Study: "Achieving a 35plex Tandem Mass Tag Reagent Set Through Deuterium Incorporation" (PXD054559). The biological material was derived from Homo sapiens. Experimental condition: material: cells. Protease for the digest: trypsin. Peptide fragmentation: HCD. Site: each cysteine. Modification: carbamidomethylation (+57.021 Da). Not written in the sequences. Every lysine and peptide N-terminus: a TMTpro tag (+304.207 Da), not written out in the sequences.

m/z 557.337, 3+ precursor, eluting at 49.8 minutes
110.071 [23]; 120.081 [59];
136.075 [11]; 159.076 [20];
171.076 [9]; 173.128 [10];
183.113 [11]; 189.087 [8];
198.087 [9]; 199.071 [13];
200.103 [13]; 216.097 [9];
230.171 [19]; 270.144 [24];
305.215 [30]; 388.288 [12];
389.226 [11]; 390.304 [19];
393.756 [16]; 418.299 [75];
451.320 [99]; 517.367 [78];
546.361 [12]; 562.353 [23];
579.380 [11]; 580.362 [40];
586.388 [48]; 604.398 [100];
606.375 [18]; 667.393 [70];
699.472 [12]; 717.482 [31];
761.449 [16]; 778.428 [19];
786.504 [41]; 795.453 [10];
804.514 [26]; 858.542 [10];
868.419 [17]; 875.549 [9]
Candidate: LVSLSAQSEK
Certainty: high, 99%
Formula: C61[13C]14H130N14[15N]4O23
Bonds covered: 9 of 9
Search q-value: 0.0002
Species: Homo sapiens
Stretches of unproven order: none
Annotated peaks: 159.08 [internal SA] | 198.09 [internal QS-H2O] | 200.10 [internal AQ] | 216.10 [internal QS] | 305.22 [whole tag] | 389.23 [y4-H2O++] | 390.30 [a1] | 418.30 [b1] | 451.32 [y1] | 517.37 [b2] | 562.35 [y2-H2O] | 580.36 [y2] | 586.39 [b3-H2O] | 604.40 [b3] | 667.39 [y3] | 699.47 [b4-H2O] | 717.48 [b4] | 778.43 [y4-NH3] | 786.50 [b5-H2O] | 795.45 [y4] | 804.51 [b5] | 875.55 [b6]